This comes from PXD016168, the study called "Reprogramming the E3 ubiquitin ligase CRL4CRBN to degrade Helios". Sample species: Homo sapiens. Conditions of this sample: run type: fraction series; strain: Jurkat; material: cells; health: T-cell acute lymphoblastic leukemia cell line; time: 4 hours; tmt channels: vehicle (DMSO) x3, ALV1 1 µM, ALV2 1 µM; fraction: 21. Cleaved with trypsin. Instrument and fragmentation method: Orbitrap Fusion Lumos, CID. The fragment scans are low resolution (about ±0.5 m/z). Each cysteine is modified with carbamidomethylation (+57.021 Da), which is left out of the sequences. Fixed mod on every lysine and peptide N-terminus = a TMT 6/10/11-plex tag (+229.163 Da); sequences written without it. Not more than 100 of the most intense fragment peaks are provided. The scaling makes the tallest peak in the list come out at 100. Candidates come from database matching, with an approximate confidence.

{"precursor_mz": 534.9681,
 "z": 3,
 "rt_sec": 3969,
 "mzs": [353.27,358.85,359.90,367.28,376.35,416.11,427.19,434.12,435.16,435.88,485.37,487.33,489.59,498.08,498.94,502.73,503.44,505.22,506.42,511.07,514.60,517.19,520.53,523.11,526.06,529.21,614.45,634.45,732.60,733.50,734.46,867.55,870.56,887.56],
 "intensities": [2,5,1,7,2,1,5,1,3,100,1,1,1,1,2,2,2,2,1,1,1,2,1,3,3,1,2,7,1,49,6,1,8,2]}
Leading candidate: EQFVPGPNEK, very strong, 99%
Molecular formula: C67[13C]8H117N15[15N]2O21
Calculated monoisotopic mass: 1601.8819 Da
Precursor error: +0.4 ppm
Explained intensity: 81%
Bonds covered: 3 of 9
Protein: Protein O-GlcNAcase (OGA, O60502)
Residues: 536-545
Taxon: Homo sapiens
Peak labels: 358.85 is y4(2+); 870.56 is y6; 435.88 is y6(2+); 634.45 is b3; 733.50 is b4; 367.28 is b4(2+); 887.56 is b6; 734.46 is b4 iso1